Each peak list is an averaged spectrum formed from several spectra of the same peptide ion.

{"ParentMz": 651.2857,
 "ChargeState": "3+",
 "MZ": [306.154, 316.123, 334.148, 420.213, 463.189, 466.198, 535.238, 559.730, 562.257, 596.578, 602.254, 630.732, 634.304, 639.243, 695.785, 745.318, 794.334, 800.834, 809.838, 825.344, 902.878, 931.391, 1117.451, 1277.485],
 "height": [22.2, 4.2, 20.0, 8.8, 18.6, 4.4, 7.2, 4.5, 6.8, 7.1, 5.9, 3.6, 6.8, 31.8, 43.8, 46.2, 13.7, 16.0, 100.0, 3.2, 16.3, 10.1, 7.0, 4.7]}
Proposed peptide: FWEVIC(cam)GEHC(cam)VDSTGR
Confidence: 99%
Elemental formula: C83H122N24O27S2
Intensity explained: 96%
Source protein: Tubulin beta-4 chain (TUBB4, Q41782)
Position in protein: 20-35
Organism: Zea mays
Residues whose order the peaks leave open: G7-E8, S13-R16
Peaks accounted for:
y(14)++: 809.838
y(13)++: 745.318
y(12)++: 695.785
y(11)++: 639.243
a(2): 306.154
b(2): 334.148
b(3): 463.189
y(15)++: 902.878
y(14)-H2O++: 800.834
y(7): 794.334
y(8): 931.391
y(4): 420.213
y(5): 535.238
y(10): 1117.451
y(6): 634.304
b(4): 562.257
y(15)+++: 602.254
y(11): 1277.485
y(8)++: 466.198
internal WE: 316.123
y(11)-NH3++: 630.732

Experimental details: The origin of the sample is Zea mays. The experiment used CID for fragmentation.